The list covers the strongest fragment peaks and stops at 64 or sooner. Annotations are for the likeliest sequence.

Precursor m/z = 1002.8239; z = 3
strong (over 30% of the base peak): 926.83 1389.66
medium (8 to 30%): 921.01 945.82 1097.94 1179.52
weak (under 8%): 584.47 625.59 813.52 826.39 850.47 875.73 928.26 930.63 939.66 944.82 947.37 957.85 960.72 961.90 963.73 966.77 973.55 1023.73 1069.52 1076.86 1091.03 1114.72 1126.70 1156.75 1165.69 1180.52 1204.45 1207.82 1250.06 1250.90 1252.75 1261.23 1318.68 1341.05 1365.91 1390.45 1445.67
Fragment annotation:
ion	m/z
y11 2+	625.59
y20 2+	1097.94
y21 2+	1179.52
y23 2+	1341.05
y24 2+	1389.66
y24 3+	926.83
Ranked matches: {"(cam)-ATPC(cam)YYGNTATVQC(cam)LPEGHFVLVVPR": "fair"}
Observed mass: 3005.450 Da

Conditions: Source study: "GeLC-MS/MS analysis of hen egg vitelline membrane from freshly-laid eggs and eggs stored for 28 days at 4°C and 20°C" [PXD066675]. The sample was sourced from Gallus gallus. Recorded for this sample: strain: Lohmann Tradition laying hens; material: egg vitelline membrane; time: 28 days storage; treatment: storage at 20 °C. Proteins were cut into peptides with trypsin. Acquisition instrument: LTQ Orbitrap Velos. Fragment masses are of low resolution, good to about 0.5 m/z.